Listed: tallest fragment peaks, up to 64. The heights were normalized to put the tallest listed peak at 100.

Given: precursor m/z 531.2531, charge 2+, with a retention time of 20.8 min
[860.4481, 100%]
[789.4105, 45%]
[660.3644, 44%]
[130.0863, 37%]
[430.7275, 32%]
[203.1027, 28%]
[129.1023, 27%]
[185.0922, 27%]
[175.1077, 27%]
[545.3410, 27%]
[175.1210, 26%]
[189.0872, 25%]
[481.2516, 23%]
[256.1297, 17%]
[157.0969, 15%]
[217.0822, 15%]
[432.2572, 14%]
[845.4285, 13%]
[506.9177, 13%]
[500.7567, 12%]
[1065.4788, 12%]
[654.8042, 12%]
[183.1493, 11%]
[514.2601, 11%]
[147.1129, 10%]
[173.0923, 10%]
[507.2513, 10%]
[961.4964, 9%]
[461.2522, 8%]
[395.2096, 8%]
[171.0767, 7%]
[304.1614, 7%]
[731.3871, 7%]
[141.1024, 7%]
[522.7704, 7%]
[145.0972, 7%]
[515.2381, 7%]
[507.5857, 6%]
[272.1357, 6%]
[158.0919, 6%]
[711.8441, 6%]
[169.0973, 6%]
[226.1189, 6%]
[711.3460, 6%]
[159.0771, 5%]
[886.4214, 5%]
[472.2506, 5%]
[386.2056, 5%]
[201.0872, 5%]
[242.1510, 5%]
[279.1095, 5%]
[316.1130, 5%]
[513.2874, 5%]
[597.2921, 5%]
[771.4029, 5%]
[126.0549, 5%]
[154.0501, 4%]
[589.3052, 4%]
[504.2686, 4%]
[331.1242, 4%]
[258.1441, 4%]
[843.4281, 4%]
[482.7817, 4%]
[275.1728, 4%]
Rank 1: SENAAQWQK
Confidence: secure, 99%
Modifications: none | Molecular formula: C45H68N14O16 | Calculated mass: 1060.4938 Da | Error: -2.0 ppm | Explained intensity: 19% | Bonds covered: 6 of 8 | Species: Dicentrarchus labrax | Observed mass: 1060.492 Da | Order taken from the database: S1-E2
Peak annotations: 129.10 is y1-H2O; 130.09 is y1-NH3; 147.11 is y1; 189.09 is a2; 217.08 is b2; 258.14 is y2-NH3; 275.17 is y2; 331.12 is b3; 461.25 is y3; 589.31 is y4; 731.39 is y6; 845.43 is y7

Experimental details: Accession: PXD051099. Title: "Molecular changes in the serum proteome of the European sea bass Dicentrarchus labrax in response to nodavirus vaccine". The origin of the sample is Dicentrarchus labrax. Sample details: material: blood serum. Peptides were generated by digestion with trypsin. Acquisition was done on Orbitrap Exploris 480.